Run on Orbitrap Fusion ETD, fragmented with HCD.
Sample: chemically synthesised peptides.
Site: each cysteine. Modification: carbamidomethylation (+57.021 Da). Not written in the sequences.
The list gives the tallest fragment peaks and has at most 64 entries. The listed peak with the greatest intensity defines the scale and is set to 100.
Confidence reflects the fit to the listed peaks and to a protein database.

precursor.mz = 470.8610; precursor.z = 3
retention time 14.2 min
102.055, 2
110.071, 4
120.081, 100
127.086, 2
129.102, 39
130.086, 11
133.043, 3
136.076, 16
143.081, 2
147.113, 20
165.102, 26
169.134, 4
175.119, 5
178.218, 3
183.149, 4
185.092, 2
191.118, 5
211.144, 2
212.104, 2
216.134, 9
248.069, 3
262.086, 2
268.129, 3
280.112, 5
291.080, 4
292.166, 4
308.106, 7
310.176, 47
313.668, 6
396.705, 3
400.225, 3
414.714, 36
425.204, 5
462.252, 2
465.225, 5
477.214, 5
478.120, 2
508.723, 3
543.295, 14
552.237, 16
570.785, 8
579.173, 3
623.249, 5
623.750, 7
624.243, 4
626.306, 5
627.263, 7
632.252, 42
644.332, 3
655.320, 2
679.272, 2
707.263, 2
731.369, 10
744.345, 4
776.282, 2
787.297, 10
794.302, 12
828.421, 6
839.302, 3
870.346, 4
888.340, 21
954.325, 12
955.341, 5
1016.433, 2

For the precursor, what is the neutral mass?
Result 1409.561 Da; calc: (m/z − 1.00728) × 3.

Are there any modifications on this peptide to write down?
No, there is none to report.

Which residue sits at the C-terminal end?
K (lysine).

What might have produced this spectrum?
FCSKTCSDDYK 99%

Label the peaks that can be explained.
147.113 y1, 310.176 y2, 425.204 y3, 627.263 y5, 787.297 y6, 888.340 y7, 1016.433 y8, 508.723 y8²⁺, 552.237 y9²⁺, 632.252 y10²⁺, 308.106 b2, 129.102 y1-H2O, 130.086 y1-NH3, 292.166 y2-H2O, 623.249 y10-H2O²⁺, 280.112 a2, 216.134 internal SK, 248.069 internal CS, 262.086 internal TC, 477.214 internal CSKT, 478.120 internal CSDD, 120.081 F immonium, 133.043 C(cam) immonium, 136.076 Y immonium, 623.750 y10-H2O²⁺ isotope, 624.243 y10-H2O²⁺ 2nd isotope

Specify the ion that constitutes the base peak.
m/z 120.081: F immonium, the immonium ion of phenylalanine.

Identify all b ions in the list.
b2.